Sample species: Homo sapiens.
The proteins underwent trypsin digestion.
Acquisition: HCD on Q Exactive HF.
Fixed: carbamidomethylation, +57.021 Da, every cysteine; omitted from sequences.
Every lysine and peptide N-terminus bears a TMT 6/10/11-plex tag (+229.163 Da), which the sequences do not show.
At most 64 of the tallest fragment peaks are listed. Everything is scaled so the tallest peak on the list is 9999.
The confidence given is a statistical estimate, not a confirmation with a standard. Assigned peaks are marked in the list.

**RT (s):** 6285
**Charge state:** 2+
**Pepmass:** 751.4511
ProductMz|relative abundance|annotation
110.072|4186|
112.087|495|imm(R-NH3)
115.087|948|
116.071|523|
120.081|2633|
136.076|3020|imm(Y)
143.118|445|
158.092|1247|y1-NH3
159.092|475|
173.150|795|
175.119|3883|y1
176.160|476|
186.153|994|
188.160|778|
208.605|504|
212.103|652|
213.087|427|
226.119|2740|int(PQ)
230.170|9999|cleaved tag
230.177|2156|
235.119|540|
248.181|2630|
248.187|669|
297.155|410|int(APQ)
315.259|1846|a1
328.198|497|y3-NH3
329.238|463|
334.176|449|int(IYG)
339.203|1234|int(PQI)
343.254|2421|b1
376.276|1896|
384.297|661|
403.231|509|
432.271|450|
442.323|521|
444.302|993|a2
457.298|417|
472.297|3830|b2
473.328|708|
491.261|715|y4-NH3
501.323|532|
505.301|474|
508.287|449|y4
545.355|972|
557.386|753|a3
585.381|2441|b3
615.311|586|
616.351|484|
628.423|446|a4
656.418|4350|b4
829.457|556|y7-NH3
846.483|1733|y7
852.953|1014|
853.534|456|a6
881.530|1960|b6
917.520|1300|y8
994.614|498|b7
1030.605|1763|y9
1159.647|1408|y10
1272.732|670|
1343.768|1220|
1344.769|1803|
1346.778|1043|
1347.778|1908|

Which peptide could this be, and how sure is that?
LEIAPQIYGLR [99%]

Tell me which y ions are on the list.
y1, y4, y7, y8, y9 and y10.

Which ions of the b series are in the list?
b1, b2, b3, b4, b6 and b7.

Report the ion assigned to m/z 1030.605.
It is y9 at m/z 1030.605: the last 9 residues (IAPQIYGLR), charge 1+.

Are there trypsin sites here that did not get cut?
No missed cleavages.